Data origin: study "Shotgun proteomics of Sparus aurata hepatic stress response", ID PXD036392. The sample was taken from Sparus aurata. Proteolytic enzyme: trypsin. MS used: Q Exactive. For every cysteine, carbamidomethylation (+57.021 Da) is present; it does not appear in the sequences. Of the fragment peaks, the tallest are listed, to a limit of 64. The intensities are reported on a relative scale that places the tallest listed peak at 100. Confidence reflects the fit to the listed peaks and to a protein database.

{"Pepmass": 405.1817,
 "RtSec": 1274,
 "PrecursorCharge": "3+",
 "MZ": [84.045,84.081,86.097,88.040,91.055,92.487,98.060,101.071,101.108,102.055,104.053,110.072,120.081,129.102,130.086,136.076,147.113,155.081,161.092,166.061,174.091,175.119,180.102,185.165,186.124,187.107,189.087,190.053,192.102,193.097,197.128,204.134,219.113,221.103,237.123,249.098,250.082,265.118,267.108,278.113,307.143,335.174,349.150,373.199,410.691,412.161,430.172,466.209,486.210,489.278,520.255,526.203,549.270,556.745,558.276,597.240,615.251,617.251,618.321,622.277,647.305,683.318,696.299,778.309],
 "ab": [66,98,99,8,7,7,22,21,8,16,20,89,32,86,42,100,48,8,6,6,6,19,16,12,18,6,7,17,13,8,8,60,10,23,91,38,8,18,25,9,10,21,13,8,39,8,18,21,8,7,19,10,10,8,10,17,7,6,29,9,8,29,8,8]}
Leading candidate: TYEHYNAMGK
Confidence in the match: 0.99
Close rivals: none
PTMs: none
Elemental formula: C53H76N14O17S
Calculated mass: 1212.5234 Da
Mass error: -0.1 ppm
Matched intensity: 62%
Cleavages seen: 8 of 9
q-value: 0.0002
Source protein: NADPH--cytochrome P450 reductase (POR, A0A671WTI9)
Neutral mass: 1212.523 Da
Residues whose order the peaks leave open: N6-A7
Fragment ions: 147.113 = y1 | 204.134 = y2 | 335.174 = y3 | 520.255 = y5 | 683.318 = y6 | 410.691 = y7++ | 556.745 = y9++ | 265.118 = b2 | 129.102 = y1-H2O | 130.086 = y1-NH3 | 186.124 = y2-H2O | 187.107 = y2-NH3 | 466.209 = y8-H2O++ | 237.123 = a2 | 349.150 = internal YNA | 412.161 = internal YEH-H2O | 430.172 = internal YEH | 486.210 = internal HYNA | 84.045 = immonium E-H2O | 84.081 = immonium K-NH3 | 101.108 = immonium K | 102.055 = immonium E | 104.053 = immonium M | 110.072 = immonium H | 136.076 = immonium Y